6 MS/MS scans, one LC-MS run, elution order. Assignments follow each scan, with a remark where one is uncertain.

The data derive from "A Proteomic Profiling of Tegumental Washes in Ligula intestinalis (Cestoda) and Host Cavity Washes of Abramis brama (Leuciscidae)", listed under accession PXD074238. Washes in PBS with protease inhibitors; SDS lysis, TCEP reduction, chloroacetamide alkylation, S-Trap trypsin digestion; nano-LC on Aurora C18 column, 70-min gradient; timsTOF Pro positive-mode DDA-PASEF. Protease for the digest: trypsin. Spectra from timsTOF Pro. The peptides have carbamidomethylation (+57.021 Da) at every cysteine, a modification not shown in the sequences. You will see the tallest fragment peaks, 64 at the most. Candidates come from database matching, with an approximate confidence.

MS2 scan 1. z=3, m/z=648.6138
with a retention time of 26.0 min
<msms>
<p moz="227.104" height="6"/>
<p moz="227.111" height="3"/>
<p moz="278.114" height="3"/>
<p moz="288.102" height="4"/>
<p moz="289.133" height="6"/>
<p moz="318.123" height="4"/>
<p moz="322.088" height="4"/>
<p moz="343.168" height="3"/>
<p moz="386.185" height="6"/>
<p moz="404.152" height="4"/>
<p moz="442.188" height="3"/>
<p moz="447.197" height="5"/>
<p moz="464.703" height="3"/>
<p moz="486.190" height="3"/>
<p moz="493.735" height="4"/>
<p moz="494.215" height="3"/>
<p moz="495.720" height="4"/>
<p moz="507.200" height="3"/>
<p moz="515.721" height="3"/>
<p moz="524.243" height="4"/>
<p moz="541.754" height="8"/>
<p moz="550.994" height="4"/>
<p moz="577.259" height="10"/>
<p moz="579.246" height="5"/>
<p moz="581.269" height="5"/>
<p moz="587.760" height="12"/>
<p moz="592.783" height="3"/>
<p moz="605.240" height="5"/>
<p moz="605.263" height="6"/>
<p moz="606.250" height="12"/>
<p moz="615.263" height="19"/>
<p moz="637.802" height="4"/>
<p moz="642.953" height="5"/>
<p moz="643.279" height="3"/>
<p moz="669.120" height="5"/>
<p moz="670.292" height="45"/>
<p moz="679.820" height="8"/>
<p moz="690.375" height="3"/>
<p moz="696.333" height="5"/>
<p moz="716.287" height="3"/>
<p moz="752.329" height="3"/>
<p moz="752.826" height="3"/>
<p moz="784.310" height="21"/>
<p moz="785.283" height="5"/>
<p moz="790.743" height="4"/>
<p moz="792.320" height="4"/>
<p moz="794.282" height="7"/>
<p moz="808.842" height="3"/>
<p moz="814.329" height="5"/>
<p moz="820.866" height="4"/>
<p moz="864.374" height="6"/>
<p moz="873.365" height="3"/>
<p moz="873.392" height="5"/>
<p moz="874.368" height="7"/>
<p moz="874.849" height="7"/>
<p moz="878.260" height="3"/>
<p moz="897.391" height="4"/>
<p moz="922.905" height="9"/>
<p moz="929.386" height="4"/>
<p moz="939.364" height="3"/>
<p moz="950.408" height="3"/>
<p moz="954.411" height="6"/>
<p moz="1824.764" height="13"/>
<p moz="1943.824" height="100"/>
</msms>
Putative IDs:
- SPE[Methyl]NYPCKGLDGNYCR, very low, 35%
Assignments:
318.12 → y2-NH3
386.19 → internal PCK
442.19 → b4
495.72 → b8 2+
515.72 → b9-NH3 2+
541.75 → y9 2+
577.26 → a5
605.26 → b5
642.95 → prec-NH3 3+
670.29 → y11 2+
784.31 → y6
808.84 → y13 2+
897.39 → y7
954.41 → y8
1943.82 → prec

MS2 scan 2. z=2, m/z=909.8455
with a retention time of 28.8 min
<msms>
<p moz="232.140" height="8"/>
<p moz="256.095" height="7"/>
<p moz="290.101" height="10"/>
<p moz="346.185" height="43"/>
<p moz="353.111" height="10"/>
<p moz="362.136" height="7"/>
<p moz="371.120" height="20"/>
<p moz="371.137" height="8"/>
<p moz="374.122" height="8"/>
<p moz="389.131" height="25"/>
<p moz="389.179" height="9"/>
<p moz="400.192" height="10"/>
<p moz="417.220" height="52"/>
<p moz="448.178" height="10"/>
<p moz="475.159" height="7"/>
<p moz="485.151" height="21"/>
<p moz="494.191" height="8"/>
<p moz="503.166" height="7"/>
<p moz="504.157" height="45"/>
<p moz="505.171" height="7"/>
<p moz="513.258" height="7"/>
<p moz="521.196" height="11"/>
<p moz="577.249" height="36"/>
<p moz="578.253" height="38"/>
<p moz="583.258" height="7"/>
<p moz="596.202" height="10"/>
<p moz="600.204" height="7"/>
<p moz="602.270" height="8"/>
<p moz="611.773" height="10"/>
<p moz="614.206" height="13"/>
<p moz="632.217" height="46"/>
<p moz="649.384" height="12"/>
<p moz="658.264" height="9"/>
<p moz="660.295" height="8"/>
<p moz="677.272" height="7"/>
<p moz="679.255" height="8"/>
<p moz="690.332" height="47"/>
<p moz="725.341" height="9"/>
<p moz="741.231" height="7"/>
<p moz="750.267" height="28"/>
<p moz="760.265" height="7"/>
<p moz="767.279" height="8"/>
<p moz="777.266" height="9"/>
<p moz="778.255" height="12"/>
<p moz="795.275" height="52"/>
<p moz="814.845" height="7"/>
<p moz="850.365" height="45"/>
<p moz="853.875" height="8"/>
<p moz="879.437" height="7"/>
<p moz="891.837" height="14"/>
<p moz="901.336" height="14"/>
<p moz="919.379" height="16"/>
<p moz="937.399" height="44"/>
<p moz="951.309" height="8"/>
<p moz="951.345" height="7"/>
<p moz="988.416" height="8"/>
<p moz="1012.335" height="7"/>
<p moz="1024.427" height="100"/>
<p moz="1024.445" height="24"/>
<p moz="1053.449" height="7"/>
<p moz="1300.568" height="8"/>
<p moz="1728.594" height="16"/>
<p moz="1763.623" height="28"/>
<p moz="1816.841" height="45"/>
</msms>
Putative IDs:
- [Formyl]-ASSDDQYSSCLCANGR, fairly high, 85%
PTMs: formylation on the N-terminus | Theoretical neutral mass: 1817.6945 Da | Mass error: -9.9 ppm
Assignments:
232.14 → y2
256.10 → b3-H2O
346.19 → y3
371.12 → b4-H2O
389.13 → b4
400.19 → y4-NH3
417.22 → y4
494.19 → internal DQYS
504.16 → b5
577.25 → y5
614.21 → b6-H2O
632.22 → b6
690.33 → y6
767.28 → a7
777.27 → b7-H2O
778.26 → b7-NH3
795.28 → b7
850.37 → y7
901.34 → prec-NH3 2+
919.38 → y8-H2O
937.40 → y8
951.35 → b9-H2O
1024.43 → y9

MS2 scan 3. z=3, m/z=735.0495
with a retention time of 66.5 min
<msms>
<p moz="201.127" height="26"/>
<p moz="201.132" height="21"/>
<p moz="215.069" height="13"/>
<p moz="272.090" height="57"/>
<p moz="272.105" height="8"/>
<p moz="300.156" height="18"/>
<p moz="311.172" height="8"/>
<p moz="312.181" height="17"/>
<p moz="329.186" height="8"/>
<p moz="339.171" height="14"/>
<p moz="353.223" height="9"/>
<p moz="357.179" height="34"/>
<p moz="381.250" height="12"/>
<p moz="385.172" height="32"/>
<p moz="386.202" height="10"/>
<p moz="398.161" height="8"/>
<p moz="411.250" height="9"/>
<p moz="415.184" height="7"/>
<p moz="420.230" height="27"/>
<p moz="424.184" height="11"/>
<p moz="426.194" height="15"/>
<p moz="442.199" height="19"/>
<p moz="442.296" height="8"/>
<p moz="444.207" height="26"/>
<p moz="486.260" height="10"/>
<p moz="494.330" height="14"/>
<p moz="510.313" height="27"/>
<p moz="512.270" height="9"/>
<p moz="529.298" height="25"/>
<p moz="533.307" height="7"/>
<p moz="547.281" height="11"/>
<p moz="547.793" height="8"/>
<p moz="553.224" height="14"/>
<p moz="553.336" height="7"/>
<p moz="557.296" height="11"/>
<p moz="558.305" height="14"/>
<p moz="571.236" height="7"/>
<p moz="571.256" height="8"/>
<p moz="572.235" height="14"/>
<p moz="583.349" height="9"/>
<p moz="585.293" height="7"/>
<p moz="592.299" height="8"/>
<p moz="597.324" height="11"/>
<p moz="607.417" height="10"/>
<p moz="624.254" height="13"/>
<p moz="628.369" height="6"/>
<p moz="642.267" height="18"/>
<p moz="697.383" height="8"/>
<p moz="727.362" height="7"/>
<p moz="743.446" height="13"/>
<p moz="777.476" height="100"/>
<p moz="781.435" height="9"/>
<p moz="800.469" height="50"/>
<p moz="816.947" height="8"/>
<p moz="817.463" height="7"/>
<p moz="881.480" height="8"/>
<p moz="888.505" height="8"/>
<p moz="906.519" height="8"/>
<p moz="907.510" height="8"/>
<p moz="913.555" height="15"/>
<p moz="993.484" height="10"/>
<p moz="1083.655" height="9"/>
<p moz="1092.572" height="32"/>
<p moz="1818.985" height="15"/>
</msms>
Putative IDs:
- [Formyl]-EGGLGEAVLSAVGEEPGIVVHR, fairly high, 90%
PTMs: formylation on the N-terminus | Theoretical neutral mass: 2202.1281 Da | Mass error: -0.6 ppm
Assignments:
215.07 → b2
272.09 → b3
300.16 → internal LGE
312.18 → y2
357.18 → a4
385.17 → b4
411.25 → y3
415.18 → internal VGEE
424.18 → b5-H2O
442.20 → b5
510.31 → y4
553.22 → b6-H2O
571.24 → b6
624.25 → b7-H2O
642.27 → b7
777.48 → y7
781.44 → y15 2+
816.95 → y16 2+
881.48 → y17 2+
888.51 → y8-H2O
906.52 → y8
1092.57 → y10
1818.99 → y18

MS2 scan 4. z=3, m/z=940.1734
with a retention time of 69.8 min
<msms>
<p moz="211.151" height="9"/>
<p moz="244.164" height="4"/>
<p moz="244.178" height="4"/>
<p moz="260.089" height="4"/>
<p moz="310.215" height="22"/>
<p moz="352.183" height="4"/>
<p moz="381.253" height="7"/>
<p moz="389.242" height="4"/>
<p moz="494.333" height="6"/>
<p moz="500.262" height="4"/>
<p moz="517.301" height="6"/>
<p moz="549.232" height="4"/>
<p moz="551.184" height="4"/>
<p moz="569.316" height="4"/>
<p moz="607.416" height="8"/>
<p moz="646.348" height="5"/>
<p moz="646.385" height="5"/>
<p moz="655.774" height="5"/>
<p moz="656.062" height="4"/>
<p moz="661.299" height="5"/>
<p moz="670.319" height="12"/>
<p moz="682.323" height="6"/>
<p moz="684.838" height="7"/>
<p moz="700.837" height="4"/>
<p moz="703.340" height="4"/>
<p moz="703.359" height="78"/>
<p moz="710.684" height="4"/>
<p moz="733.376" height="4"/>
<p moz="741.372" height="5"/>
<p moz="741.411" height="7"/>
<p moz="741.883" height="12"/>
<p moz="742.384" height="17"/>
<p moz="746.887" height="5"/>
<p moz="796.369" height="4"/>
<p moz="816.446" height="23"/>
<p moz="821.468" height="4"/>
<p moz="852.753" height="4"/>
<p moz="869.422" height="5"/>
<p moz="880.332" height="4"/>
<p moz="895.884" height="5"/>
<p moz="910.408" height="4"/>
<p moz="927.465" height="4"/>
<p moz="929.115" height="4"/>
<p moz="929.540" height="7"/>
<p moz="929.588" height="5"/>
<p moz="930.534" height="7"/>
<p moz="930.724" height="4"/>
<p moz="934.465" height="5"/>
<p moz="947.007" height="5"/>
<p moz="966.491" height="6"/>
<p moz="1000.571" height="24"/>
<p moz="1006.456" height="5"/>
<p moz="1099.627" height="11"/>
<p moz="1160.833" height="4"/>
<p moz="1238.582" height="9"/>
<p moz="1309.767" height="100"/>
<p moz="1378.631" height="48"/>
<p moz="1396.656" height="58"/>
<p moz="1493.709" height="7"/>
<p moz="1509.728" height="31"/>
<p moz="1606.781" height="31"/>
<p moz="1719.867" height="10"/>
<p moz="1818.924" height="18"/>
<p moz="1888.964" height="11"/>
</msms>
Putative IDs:
- LLSQLQHCED[Methyl]TGIPLVAILGEQELK, very low, 30%
- LLSQLQHCE[Methyl]DTGIPLVAILGEQELK, very low, 25%
Assignments, taking the likeliest candidate:
310.22 → internal PLV
352.18 → y6 2+
389.24 → y3
494.33 → internal PLVAI
500.26 → y4-NH3
517.30 → y4
607.42 → internal PLVAIL
646.35 → y5
646.39 → y12-H2O 2+
670.32 → b11 2+
703.36 → y6
816.45 → y7
929.54 → y8
1000.57 → y9
1099.63 → y10
1238.58 → b10
1309.77 → y12
1378.63 → b12-H2O
1396.66 → b12
1509.73 → b13
1606.78 → b14
1719.87 → b15
1818.92 → b16

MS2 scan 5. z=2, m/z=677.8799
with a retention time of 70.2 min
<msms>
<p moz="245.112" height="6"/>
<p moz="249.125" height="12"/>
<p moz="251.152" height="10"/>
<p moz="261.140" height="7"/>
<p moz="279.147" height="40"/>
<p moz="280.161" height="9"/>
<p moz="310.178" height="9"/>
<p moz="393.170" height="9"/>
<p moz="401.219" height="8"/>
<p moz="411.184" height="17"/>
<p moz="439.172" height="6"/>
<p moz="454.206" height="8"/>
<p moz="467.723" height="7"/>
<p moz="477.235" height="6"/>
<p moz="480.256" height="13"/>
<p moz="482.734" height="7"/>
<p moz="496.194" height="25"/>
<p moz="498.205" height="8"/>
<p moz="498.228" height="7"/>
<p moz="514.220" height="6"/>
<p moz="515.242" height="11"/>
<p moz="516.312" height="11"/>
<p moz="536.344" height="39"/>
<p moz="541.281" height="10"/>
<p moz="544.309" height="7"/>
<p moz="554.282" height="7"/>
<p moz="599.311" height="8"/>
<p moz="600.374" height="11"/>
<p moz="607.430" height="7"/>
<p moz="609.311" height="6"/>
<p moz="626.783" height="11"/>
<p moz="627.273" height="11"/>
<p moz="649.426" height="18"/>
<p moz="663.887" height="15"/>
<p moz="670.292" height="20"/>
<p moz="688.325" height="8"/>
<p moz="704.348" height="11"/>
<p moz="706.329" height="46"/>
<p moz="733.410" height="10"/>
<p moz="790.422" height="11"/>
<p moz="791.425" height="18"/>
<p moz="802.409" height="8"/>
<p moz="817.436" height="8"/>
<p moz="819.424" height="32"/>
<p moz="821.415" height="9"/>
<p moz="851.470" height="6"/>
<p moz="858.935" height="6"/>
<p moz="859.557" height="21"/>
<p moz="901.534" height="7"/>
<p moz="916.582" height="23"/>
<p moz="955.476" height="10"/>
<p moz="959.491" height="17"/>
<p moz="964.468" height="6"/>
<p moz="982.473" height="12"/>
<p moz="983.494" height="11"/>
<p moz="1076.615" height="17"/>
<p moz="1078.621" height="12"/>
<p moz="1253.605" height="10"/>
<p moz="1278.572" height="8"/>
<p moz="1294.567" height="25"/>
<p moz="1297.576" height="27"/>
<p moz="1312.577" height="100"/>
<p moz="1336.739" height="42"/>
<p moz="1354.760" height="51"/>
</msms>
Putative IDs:
- [Formyl]-HLCGPLLYLLK, medium, 80%
Assignments:
251.15 → a2
261.14 → b2-H2O
279.15 → b2
411.18 → a3
439.17 → b3
482.73 → b8-H2O 2+
496.19 → b4
536.34 → y4
600.37 → internal PLLYL
649.43 → y5
688.33 → b6-H2O
706.33 → b6
819.42 → b7
859.56 → y7
916.58 → y8
964.47 → b8-H2O
982.47 → b8
1076.62 → y9

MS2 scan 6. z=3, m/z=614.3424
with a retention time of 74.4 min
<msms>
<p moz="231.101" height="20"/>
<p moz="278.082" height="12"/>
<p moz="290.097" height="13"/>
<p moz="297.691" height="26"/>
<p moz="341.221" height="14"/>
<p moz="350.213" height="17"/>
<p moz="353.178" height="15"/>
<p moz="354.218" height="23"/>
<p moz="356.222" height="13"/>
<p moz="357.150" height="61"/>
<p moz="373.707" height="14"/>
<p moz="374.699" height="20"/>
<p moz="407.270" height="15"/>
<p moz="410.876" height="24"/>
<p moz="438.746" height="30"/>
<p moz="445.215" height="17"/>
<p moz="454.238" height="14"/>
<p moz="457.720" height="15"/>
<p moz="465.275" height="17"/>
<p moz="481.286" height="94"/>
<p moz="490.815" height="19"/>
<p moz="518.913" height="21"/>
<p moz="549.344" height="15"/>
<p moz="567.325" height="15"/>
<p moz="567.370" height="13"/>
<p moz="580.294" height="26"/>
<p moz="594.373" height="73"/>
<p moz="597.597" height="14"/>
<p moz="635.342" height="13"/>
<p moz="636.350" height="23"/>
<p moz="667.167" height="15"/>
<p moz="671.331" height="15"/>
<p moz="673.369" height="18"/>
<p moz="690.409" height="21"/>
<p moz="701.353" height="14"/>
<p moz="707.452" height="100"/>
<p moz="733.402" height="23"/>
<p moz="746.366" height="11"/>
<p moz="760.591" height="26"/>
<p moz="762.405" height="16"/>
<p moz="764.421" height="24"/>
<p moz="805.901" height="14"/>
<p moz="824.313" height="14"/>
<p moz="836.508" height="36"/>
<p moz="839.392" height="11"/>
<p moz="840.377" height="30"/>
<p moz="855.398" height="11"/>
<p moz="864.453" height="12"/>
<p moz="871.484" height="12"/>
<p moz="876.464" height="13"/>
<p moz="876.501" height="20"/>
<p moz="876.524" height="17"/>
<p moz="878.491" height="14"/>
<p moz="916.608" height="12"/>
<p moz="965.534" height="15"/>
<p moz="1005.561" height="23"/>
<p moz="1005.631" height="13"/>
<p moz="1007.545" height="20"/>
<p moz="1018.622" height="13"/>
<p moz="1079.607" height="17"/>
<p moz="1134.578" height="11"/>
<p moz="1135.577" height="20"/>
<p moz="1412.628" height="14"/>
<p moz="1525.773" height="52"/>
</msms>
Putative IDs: no reliable match